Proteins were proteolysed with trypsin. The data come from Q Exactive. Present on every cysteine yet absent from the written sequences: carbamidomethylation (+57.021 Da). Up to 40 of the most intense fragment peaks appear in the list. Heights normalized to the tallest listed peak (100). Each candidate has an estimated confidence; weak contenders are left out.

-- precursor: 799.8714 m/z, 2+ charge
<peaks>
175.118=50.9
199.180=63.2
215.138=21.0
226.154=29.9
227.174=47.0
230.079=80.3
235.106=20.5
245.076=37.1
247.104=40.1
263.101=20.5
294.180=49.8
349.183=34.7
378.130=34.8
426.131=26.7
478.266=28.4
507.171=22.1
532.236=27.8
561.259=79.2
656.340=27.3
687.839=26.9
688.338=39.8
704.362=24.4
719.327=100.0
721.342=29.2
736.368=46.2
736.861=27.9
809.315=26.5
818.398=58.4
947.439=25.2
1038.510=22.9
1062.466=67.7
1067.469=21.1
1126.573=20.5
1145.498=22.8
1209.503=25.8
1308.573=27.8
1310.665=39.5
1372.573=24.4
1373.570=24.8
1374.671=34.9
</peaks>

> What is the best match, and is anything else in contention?
#1 LIYM(+15.99)DEVGTPDSSR (99%)

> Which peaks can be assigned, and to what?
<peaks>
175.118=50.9 [y(1)]
199.180=63.2 [a(2)]
215.138=21.0 [?]
226.154=29.9 [?]
227.174=47.0 [b(2)]
230.079=80.3 [?]
235.106=20.5 [?]
245.076=37.1 [?]
247.104=40.1 [?]
263.101=20.5 [?]
294.180=49.8 [?]
349.183=34.7 [y(3)]
378.130=34.8 [?]
426.131=26.7 [internal YM(+15.99)D]
478.266=28.4 [?]
507.171=22.1 [?]
532.236=27.8 [?]
561.259=79.2 [y(5)]
656.340=27.3 [?]
687.839=26.9 [?]
688.338=39.8 [?]
704.362=24.4 [?]
719.327=100.0 [y(7)]
721.342=29.2 [?]
736.368=46.2 [?]
736.861=27.9 [?]
809.315=26.5 [?]
818.398=58.4 [y(8)]
947.439=25.2 [y(9)]
1038.510=22.9 [?]
1062.466=67.7 [y(10)]
1067.469=21.1 [?]
1126.573=20.5 [?]
1145.498=22.8 [y(11)-64]
1209.503=25.8 [y(11)]
1308.573=27.8 [y(12)-64]
1310.665=39.5 [?]
1372.573=24.4 [y(12)]
1373.570=24.8 [y(12) iso1]
1374.671=34.9 [?]
</peaks>

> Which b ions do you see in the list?
b2.

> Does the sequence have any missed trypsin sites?
None present.